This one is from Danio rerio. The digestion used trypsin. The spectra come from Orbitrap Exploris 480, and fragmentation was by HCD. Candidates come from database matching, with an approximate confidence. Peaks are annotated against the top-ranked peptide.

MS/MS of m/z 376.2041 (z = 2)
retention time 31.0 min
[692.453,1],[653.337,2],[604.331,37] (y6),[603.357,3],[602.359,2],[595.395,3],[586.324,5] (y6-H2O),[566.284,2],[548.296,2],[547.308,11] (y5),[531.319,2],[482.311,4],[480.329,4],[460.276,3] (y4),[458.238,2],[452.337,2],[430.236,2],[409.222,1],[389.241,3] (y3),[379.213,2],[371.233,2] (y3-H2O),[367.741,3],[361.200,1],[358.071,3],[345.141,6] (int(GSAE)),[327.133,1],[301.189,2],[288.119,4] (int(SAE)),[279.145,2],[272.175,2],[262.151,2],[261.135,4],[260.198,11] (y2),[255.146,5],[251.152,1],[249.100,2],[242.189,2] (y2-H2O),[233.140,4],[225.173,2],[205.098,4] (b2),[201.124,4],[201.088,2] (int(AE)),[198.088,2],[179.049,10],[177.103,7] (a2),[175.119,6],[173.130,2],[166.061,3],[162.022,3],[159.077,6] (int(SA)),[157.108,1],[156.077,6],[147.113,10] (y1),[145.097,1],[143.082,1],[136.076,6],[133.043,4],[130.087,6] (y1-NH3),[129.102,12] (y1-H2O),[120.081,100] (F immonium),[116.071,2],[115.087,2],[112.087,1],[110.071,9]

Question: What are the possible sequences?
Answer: FGSAELK (almost certain)

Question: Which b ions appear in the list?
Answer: b2.

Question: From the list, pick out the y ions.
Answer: y1, y2, y3, y4, y5 and y6.